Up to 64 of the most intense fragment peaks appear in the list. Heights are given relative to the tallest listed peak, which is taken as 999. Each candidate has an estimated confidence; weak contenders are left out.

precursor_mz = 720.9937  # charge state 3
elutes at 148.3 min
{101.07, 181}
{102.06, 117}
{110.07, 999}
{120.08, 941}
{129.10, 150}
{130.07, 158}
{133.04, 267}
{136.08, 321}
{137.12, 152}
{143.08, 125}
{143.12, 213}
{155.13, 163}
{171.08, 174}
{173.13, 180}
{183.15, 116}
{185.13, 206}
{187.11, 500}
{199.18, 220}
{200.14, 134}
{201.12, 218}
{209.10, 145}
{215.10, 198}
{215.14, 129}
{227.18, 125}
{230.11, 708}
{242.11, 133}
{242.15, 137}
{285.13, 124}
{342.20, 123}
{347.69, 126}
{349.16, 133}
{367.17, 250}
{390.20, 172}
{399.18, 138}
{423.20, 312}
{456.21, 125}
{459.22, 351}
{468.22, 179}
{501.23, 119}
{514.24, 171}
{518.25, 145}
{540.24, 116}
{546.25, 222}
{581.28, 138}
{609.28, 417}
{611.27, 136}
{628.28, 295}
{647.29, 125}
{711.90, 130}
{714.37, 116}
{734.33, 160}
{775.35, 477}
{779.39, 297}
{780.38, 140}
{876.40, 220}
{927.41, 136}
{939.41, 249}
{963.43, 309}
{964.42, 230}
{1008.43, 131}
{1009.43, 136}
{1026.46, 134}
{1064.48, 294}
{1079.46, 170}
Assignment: DVAHWLGC[+57.0215]SATSTFNFHPN
Probability correct: 0.99
Modified residues: carbamidomethylation on C8
Chemical formula: C96H133N27O29S
Monoisotopic mass: 2159.9483 Da
Matched intensity: 59%
Bond coverage: 14 of 18
Protein: U5 small nuclear ribonucleoprotein 200 kDa helicase (SNRNP200, O75643)
Location: 1499-1517
Residues the ladder does not order: D1-V2, A3-H4, L6-G7, P18-N19
Matched peaks: H immonium (110.07), F immonium (120.08), C(cam) immonium (133.04), a2 (187.11), int(AH) (209.10), b2 (215.10), y2 (230.11), int(FH) (285.13), y3-H2O (349.16), y3 (367.17), b7++ (390.20), int(NFH) (399.18), b4 (423.20), y4 (514.24), b10-H2O++ (540.24), a5 (581.28), b5 (609.28), y5 (628.28), y6 (775.35), b7 (779.39), y7 (876.40), b8 (939.41), y8 (963.43), b9-H2O (1008.43), b9-H2O isotope (1009.43), b9 (1026.46), y9 (1064.48), b10-H2O (1079.46)

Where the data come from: Species of origin: Homo sapiens. The sample: material: formalin-fixed paraffin-embedded tumor tissue; clinical group: diffuse large B-cell lymphoma; mixed: patient tumor and super-SILAC cell line standard; extract: tryptic peptides, strong anion exchange fractionation. The method of fragmentation was HCD.